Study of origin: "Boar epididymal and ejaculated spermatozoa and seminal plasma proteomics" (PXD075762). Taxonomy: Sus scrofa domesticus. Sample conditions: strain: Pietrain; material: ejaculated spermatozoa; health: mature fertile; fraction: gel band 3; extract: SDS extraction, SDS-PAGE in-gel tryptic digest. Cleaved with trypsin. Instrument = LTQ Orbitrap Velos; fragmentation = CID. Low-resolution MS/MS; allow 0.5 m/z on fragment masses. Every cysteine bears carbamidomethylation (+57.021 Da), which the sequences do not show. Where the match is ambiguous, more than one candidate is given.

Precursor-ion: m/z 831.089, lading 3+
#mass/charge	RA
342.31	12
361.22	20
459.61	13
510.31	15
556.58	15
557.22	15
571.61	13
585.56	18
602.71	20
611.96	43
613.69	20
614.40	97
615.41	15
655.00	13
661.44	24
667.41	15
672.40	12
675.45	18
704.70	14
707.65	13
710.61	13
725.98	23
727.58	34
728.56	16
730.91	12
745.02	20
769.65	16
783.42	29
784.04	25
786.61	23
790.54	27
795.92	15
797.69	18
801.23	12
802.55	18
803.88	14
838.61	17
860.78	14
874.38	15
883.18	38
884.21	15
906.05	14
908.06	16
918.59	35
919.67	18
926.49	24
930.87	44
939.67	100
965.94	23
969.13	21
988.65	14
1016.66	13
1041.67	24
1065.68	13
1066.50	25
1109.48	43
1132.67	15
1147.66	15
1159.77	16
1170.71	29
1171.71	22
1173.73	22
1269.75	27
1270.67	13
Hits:
  TPEDLKHSQSVVEDAQLPLEQK (confidence 0.90)
Mods: none
Chemical formula: C107H175N29O39
Calculated mass: 2490.2602 Da
Explained intensity: 42%
Bonds covered: 7 of 21
Neutral mass: 2490.245 Da
Residues whose order the peaks leave open: T1-V11, A15-Q16, P18-E20, Q21-K22
Labelled peaks: 611.96 b11^2, 614.40 y5, 615.41 y5+i, 661.44 b12^2, 667.41 b6-NH3, 725.98 b13^2, 727.58 y6, 783.42 b14^2, 883.18 b16^2, 926.49 y8, 939.67 b17^2, 1041.67 y9, 1109.48 b20^2, 1170.71 y10, 1171.71 y10+i, 1269.75 y11, 1270.67 y11+i